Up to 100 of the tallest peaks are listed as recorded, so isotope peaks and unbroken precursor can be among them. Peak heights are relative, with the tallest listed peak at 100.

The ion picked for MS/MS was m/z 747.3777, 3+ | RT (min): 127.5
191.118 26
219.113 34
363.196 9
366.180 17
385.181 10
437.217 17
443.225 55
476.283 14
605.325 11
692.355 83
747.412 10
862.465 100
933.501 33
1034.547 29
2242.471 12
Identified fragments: 363.196 (y3), 476.283 (y4), 605.325 (y5), 692.355 (y6), 862.465 (y8), 933.501 (y9), 1034.547 (y10), 219.113 (b2), 366.180 (b3), 437.217 (b4), 191.118 (a2)
Ranking:
- AFFALNDADLQTAGISELSTR - 99%
Elemental formula: C98H154N26O34; Mass error: -0.4 ppm; Cleavages seen: 10 of 20; Protein: HNH nuclease domain-containing protein (CHLRE_09g403900v5, A8J1M7); Residues: 42-62; Species: Chlamydomonas reinhardtii; Order taken from the database: A1-F2, L5-Q11, G14-I15, S19-R21

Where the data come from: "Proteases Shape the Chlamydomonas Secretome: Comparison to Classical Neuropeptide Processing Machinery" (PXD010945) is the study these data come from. This one is from Chlamydomonas reinhardtii. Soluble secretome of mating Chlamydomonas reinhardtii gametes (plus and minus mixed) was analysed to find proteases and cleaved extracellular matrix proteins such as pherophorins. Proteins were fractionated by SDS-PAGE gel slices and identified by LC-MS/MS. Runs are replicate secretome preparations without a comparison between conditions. Soluble mating secretome separated by SDS-PAGE, gel slices in-gel digested with trypsin; nanoUPLC C18 reversed-phase, 3-35% acetonitrile gradient, Orbitrap Fusion DDA; Mascot search. Recorded for this sample: material: soluble secretome of mating gametes; extract: SDS-PAGE gel slice, tryptic digest. For digestion, trypsin was used. Mass spectrometer used: Orbitrap Fusion.